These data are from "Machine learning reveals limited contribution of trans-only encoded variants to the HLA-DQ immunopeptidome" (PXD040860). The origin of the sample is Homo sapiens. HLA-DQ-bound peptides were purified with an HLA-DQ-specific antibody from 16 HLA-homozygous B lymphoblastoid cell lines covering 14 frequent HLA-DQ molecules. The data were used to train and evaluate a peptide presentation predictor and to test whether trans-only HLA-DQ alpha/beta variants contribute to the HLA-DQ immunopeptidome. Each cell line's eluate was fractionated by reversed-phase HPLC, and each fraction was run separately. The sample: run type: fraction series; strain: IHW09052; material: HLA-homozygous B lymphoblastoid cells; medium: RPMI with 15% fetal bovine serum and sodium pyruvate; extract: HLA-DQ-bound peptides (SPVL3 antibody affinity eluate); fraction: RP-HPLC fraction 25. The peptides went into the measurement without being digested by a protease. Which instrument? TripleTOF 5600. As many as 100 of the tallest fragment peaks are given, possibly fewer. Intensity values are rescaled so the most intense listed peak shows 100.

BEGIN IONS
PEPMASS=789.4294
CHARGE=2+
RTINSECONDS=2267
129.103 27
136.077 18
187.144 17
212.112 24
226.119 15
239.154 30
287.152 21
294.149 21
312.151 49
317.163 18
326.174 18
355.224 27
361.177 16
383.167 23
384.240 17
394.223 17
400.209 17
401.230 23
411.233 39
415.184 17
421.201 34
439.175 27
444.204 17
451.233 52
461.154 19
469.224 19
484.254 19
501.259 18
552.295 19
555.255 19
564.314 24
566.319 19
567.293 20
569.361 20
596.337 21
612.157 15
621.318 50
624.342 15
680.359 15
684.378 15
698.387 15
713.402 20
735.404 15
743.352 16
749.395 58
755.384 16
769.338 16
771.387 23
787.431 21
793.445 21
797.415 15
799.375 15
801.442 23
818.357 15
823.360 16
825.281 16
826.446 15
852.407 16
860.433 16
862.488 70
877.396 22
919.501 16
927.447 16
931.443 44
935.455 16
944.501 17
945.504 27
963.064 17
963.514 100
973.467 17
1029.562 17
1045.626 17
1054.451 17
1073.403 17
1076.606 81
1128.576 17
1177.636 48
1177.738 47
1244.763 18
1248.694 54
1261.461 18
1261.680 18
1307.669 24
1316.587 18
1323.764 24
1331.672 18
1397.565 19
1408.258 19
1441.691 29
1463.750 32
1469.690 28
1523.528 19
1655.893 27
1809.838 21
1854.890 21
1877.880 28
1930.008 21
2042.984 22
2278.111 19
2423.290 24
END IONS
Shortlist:
1. ESLATLTIQGIRFE	firm
PTMs: none
Theoretical neutral mass: 1576.8461 Da
Precursor mass error: -1.2 ppm
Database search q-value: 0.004
Protein match: B-cell antigen receptor complex-associated protein beta chain (CD79B, P40259)
Protein positions: 102-115
Species: Homo sapiens
Precursor neutral mass: 1576.844 Da
Order not shown by the fragments: E1-L3, R12-E14
Peak identities:
mz,ion
963.514,y8+
1076.606,y9+
862.488,y7+
749.395,y6+
1248.694,y11+
451.233,y3+
621.318,y5+
312.151,b3-H2O+
1177.636,y10+
945.504,y8-H2O+
564.314,y4+
484.254,b5-H2O+
698.387,b7-H2O+